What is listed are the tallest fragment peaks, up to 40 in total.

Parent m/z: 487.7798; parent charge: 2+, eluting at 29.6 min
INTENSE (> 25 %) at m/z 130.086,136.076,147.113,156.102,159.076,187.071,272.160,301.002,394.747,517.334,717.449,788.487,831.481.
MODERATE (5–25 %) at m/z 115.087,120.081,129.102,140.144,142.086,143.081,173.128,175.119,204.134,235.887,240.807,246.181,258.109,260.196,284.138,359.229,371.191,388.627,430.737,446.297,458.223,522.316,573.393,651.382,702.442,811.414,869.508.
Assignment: DAAK[Lactyl]ASLVK [90%]
PTMs: lactylation on K4
Calculated monoisotopic mass: 973.5444 Da
Mass error: +0.7 ppm
Bond coverage: 6 of 8
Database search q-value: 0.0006
Order not fixed by the main ion series: D1-A2, S6-L7
Assignments: 147.113: y1, 246.181: y2, 446.297: y4, 517.334: y5, 717.449: y6, 359.229: y6^2+, 788.487: y7, 394.747: y7^2+, 187.071: b2, 258.109: b3, 458.223: b4, 129.102: y1-18, 130.086: y1-17, 811.414: b8-17, 159.076: a2, 115.087: int. AA-28, 143.081: int. AA, 272.160: int. AK[Lactyl]

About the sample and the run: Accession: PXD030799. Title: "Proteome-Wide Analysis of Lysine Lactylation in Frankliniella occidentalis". The specimen is from Frankliniella sp. BIOUG14947-G11. Sample conditions: material: whole insect; extract: anti-lactyllysine immunoaffinity enrichment. Digested with trypsin. These are HCD spectra acquired on Q Exactive HF.